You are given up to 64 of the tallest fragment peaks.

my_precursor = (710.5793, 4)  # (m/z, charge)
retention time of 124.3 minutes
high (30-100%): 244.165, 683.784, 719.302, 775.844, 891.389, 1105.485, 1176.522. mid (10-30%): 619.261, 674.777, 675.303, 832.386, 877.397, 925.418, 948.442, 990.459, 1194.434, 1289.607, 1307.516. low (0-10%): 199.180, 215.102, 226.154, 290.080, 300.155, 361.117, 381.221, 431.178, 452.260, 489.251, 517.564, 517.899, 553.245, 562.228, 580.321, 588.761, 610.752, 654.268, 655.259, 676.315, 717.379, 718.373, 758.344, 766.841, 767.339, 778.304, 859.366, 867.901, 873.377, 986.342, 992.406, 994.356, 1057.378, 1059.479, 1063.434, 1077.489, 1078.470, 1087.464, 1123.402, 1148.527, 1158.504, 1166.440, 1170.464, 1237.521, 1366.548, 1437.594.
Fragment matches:
719.302: y12 2+
775.844: y13 2+
1176.522: b11
891.389: b8
1105.485: b10
244.165: y2
683.784: y11 2+
619.261: y10 2+
832.386: y14 2+
925.418: y16 2+
877.397: y7
1289.607: b12
948.442: y8
674.777: y11-H2O 2+
990.459: b9
717.379: y6
1077.489: y9
867.901: y15 2+
226.154: y2-H2O
215.102: int DV
1158.504: b11-H2O
562.228: int PMFGE
580.321: y5
1237.521: y10
767.339: y13-NH3 2+
381.221: y3
1148.527: a11
766.841: y13-H2O 2+
452.260: y4
1087.464: b10-H2O
361.117: int AEC(+57.02)
489.251: b4
1366.548: y11
517.899: y13 3+ 13C
758.344: b7-H2O
300.155: int DAI
610.752: y10-NH3 2+
290.080: int EC(+57.02)
873.377: b8-H2O
1437.594: y12
1059.479: y9-H2O
517.564: y13 3+
431.178: int TDVD
Best hit: LPMFGETDVDAILAEC(+57.02)EAC(+57.02)HQAHPK 85% or PLMFGETDVDAILAEC(+57.02)EAC(+57.02)HQAHPK 10%
Modified residues: carbamidomethylation on C16 and carbamidomethylation on C19
Formula: C121H187N33O40S3
Monoisotopic mass: 2838.2775 Da
Precursor error: +3.7 ppm
Backbone bonds with an ion: 17 of 24
Protein match: Ribulose bisphosphate carboxylase small subunit (cbbS, A0A9E4N538)
Location: 67-91

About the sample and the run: Recorded for this sample: organism: Loripes orbiculatus with symbionts (Candidatus Thiodiazotropha taylori, Shewanella sp.); material: gill tissue; setting: intertidal seagrass sediment. Digestion enzyme: trypsin. Fragmentation by HCD; spectra measured on Q Exactive HF.